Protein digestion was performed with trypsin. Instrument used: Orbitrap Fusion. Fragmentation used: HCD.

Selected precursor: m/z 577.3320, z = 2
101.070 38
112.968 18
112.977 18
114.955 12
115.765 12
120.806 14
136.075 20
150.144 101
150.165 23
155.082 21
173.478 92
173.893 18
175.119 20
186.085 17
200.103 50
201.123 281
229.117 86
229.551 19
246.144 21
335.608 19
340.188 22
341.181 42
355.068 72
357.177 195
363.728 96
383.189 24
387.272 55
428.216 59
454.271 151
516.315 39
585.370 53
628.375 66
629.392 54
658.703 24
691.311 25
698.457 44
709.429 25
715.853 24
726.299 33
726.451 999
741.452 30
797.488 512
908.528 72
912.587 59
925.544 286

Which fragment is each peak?
Q immonium = 101.070 | y1 = 175.119 | int QA = 200.103 | a2 = 201.123 | b2 = 229.117 | int PIE = 340.188 | b3 = 357.177 | y6^2+ = 363.728 | y3 = 387.272 | b4 = 428.216 | y8-H2O^2+ = 454.271 | y4 = 516.315 | y5 = 629.392 | y6-NH3 = 709.429 | y6 = 726.451 | y7 = 797.488 | y8-NH3 = 908.528 | y8 = 925.544

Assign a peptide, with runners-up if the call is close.
#1 DIQAPIELVR (confidence 99%)

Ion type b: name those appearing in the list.
b2, b3 and b4.